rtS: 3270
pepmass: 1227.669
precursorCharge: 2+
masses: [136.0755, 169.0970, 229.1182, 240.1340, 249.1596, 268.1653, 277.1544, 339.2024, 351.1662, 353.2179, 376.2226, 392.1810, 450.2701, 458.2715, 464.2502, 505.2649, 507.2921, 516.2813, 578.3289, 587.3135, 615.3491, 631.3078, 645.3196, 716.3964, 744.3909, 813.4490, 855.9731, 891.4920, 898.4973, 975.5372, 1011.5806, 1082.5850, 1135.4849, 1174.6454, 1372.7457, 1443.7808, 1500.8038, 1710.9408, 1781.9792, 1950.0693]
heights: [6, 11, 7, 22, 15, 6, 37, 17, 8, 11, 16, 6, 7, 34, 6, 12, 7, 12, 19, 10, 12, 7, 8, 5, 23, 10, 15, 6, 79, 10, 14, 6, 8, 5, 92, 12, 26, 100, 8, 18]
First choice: LYVEPAAPLGAPTYIPTLEPVSR, 99%
From protein: Titin (TTN, Q8WZ42)
Position in protein: 1379-1401
Protein's organism: Homo sapiens
Neutral mass: 2453.323 Da
Assigned peaks: 458.2715 [y4]; 587.3135 [y5]; 898.4973 [y8]; 1011.5806 [y9]; 1174.6454 [y10]; 1372.7457 [y12]; 1443.7808 [y13]; 1500.8038 [y14]; 1710.9408 [y16]; 855.9731 [y16++]; 1781.9792 [y17]; 891.4920 [y17++]; 1950.0693 [y19]; 975.5372 [y19++]; 277.1544 [b2]; 376.2226 [b3]; 505.2649 [b4]; 744.3909 [b7]; 1082.5850 [b11]; 249.1596 [a2]; 716.3964 [a7]; 169.0970 [internal-PA]; 229.1182 [internal-VE]; 240.1340 [internal-PAA]; 268.1653 [internal-PLG]; 339.2024 [internal-APLG]; 353.2179 [internal-AAPL]; 392.1810 [internal-YVE]; 450.2701 [internal-PAAPL]; 507.2921 [internal-PAAPLG]; 136.0755 [imm(Y)]

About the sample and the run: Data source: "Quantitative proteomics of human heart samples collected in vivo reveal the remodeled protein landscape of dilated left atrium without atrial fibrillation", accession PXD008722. organism=Homo sapiens. Experimental condition: material: right atrium biopsy; clinical group: mitral valve regurgitation; fraction: 5. The peptides come from proteins digested with trypsin. Mass spectrometer Q Exactive, fragmentation HCD.